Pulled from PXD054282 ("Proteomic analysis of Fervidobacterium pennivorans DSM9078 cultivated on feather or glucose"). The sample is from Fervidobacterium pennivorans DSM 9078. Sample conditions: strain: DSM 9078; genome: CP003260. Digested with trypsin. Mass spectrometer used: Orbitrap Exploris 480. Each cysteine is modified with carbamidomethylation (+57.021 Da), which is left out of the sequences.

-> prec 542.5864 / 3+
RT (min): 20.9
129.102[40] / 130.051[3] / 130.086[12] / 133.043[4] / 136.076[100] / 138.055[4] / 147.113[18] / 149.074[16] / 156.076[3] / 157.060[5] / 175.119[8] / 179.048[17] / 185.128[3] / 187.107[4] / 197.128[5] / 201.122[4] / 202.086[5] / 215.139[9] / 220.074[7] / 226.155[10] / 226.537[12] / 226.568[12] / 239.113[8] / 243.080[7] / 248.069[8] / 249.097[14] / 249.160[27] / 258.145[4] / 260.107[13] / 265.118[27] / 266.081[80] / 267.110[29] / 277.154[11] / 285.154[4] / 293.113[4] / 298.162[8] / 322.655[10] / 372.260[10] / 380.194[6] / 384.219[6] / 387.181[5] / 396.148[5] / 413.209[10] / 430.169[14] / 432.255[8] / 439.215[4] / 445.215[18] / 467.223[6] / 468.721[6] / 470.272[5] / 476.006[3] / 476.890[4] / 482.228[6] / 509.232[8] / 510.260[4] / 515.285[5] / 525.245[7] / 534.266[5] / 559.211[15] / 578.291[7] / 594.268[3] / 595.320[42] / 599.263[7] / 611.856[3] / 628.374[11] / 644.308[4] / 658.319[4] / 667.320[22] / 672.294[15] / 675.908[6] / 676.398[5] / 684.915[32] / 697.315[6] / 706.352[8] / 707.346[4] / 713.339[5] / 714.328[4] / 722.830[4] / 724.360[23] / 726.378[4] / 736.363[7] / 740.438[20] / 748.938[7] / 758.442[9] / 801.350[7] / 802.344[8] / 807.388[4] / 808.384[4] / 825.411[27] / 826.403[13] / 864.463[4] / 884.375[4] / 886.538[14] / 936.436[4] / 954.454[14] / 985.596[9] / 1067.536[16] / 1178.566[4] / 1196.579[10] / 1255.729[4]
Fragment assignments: y1 +K (147.113) | y3 +RE (432.255) | y4 +Y (595.320) | y4++ (298.162) | y5 +E (724.360) | y6 +T (825.411) | y6++ (413.209) | y7 +E (954.454) | y8 +L (1067.536) | y8++ (534.266) | y9 +E (1196.579) | y10++ +H (667.320) | y10+++ (445.215) | b2 +YE (293.113) | b3 +H (430.169) | b4 +E (559.211) | b5 +L (672.294) | b6 +E (801.350) | y1-H2O (129.102) | y1-NH3 (130.086) | y2-H2O (258.145) | y4-NH3 (578.291) | y5-H2O (706.352) | y6-H2O (807.388) | y6-NH3 (808.384) | y7-H2O (936.436) | y7-H2O++ (468.721) | y9-H2O (1178.566) | y10-H2O++ (658.319) | y11-H2O++ (722.830) | b7-H2O (884.375) | a2 (265.118) | a5 (644.308) | int EH-CO (239.113) | int EH-H2O (249.097) | int EH (267.110) | int HEL (380.194) | int EHE (396.148) | int EHEL (509.232) | imm(Y) (136.076)
Best candidate: YEHELETEYREK
Estimated confidence: 0.99
Monoisotopic mass: 1624.7369 Da
Precursor mass error: +0.3 ppm
Explained intensity: 52%
Backbone bonds with an ion: 9 of 11
Organism: Fervidobacterium pennivorans
Looks chimeric with: MQLGNVVKEEKPKK, 3+, precursor 543.31. Ions: b2 (260.107) | y3 (372.260) | y6 (758.442) | y7 (886.538) | y8 (985.596) | y11 (1255.729)